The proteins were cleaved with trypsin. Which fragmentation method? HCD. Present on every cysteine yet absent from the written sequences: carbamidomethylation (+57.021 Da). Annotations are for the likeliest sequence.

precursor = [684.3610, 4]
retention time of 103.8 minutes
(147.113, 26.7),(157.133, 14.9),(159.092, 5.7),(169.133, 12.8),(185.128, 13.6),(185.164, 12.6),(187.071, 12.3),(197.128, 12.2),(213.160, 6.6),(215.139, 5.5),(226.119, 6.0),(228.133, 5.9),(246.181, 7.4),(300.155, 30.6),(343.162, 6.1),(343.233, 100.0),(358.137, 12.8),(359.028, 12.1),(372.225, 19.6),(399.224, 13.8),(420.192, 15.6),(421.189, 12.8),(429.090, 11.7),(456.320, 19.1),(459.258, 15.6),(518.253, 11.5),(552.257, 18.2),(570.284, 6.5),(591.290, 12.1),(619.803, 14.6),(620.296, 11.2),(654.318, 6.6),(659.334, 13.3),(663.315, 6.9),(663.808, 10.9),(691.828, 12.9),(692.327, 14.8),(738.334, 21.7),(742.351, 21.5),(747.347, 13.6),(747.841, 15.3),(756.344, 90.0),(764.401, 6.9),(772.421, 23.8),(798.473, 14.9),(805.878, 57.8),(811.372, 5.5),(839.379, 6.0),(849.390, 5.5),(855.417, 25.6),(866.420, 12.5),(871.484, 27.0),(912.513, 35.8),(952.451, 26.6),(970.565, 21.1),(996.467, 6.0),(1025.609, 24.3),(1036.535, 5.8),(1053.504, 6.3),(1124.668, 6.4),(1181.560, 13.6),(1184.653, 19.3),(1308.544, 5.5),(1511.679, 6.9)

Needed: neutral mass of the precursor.
2733.415 Da, which is the difference m/z − 1.00728 multiplied by 4.

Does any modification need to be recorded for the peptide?
No, none to report.

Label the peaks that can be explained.
y1 at 147.11 | immonium W at 159.09 | internal PV-CO at 169.13 | internal VL-CO at 185.16 | internal GE at 187.07 | internal PV at 197.13 | internal VL at 213.16 | internal TI at 215.14 | internal LN at 228.13 | y2 at 246.18 | internal LND at 343.16 | y3 at 343.23 | internal NDQ at 358.14 | b6(2+) at 420.19 | y4 at 456.32 | b8-H2O(2+) at 518.25 | b4 at 552.26 | b9(2+) at 591.29 | b10(2+) at 619.80 | b11-H2O(2+) at 654.32 | b11(2+) at 663.32 | b12(2+) at 691.83 | b12(2+) isotope at 692.33 | b5 at 738.33 | b13-H2O(2+) at 747.35 | b13-NH3(2+) at 747.84 | b13(2+) at 756.34 | y7 at 798.47 | b14(2+) at 805.88 | b6 at 839.38 | b15(2+) at 855.42 | y8 at 912.51 | b7 at 952.45 | y9 at 1025.61 | b8 at 1053.50 | y10 at 1124.67 | b9 at 1181.56 | b13 at 1511.68

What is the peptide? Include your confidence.
REEHWTITQGSGEVVLNDQVIPVK
Probability: 99%